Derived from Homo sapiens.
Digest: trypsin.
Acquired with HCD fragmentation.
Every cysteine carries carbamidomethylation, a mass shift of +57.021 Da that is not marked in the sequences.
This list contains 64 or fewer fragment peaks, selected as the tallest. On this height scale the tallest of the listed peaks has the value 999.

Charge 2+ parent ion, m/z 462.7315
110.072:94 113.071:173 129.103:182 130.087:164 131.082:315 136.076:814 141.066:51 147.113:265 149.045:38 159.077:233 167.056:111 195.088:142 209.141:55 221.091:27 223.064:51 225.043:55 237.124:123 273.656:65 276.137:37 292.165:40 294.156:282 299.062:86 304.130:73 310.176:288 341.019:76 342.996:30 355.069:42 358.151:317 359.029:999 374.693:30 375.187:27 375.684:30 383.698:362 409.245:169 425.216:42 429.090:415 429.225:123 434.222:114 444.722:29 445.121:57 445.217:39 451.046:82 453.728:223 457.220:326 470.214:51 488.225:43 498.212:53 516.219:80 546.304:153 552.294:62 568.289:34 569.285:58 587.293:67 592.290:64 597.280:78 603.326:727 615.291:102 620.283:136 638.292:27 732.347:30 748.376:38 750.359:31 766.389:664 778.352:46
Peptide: GTYGHVYK
Confidence in the match: almost certain, 99%
Modified residues: none
Cleavages seen: 7 of 7
Precursor neutral mass: 923.448 Da
Order taken from the database: none
Identified fragments: 110.072 [immonium H] | 129.103 [y1-H2O] | 130.087 [y1-NH3] | 131.082 [a2] | 136.076 [immonium Y] | 141.066 [b2-H2O] | 147.113 [y1] | 159.077 [b2] | 195.088 [int GH] | 221.091 [int YG] | 273.656 [y4^2+] | 292.165 [y2-H2O] | 294.156 [int GHV] | 304.130 [b3-H2O] | 310.176 [y2] | 358.151 [int YGH] | 375.187 [y6-NH3^2+] | 383.698 [y6^2+] | 409.245 [y3] | 425.216 [y7-H2O^2+] | 434.222 [y7^2+] | 453.728 [precursor-H2O^2+] | 457.220 [int YGHV] | 488.225 [a5] | 498.212 [b5-H2O] | 516.219 [b5] | 546.304 [y4] | 587.293 [a6] | 597.280 [b6-H2O] | 603.326 [y5] | 615.291 [b6] | 750.359 [a7] | 766.389 [y6] | 778.352 [b7]